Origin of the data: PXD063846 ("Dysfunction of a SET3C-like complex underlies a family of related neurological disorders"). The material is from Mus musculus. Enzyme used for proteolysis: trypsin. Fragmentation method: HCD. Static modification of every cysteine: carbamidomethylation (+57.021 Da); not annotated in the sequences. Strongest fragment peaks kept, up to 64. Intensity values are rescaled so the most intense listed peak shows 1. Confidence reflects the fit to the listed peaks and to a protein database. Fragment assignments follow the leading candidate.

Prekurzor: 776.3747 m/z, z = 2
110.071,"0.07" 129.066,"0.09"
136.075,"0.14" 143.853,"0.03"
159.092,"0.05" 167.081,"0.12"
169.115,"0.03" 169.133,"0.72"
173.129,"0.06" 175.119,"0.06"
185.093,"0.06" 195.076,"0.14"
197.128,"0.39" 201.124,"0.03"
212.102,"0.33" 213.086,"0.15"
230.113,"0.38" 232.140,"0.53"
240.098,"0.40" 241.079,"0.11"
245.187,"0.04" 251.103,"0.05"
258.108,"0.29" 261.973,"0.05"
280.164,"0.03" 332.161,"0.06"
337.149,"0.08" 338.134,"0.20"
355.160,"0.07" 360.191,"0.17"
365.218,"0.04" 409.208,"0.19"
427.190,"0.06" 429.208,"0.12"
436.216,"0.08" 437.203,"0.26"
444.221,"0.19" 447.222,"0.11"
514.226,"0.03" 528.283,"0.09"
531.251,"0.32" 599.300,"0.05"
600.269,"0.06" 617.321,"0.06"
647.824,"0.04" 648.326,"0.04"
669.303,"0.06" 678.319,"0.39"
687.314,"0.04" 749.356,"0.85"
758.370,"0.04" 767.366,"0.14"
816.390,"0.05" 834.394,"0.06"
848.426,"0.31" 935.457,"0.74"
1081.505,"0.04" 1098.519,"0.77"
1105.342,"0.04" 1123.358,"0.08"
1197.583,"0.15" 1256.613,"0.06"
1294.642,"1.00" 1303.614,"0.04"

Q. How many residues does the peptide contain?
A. The peptide is 14 residues long.

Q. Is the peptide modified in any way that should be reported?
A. No modifications to list.

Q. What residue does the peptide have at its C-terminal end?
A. Arginine (R).

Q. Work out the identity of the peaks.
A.
y1 +R 175.119
y2 +G 232.140
y4 +PD 444.221
y5 +S 531.251
y6 +F 678.319
y7 +A 749.356
y8 +V 848.426
y9 +S 935.457
y10 +Y 1098.519
y11 +V 1197.583
y11++ 599.300
y12 +P 1294.642
y12++ 647.824
b2 +QE 258.108
b3 +P 355.160
y4-NH3 427.190
y5-NH3 514.226
b2-H2O 240.098
b2-NH3 241.079
b3-H2O 337.149
b3-NH3 338.134
b4-H2O 436.216
b4-NH3 437.203
b5-NH3 600.269
a2 230.113
prec-H2O++ 767.366
internal SP-H2O 167.081
internal PV-CO 169.133
internal SP 185.093
internal PV 197.128
internal PD 213.086
internal YS 251.103
internal FSP 332.161
internal PVY 360.191
internal PVYS 447.222
Imm-Y 136.075
y12++ isotope 648.326

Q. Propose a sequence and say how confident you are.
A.
* QEPVYSVAFSPDGR	99%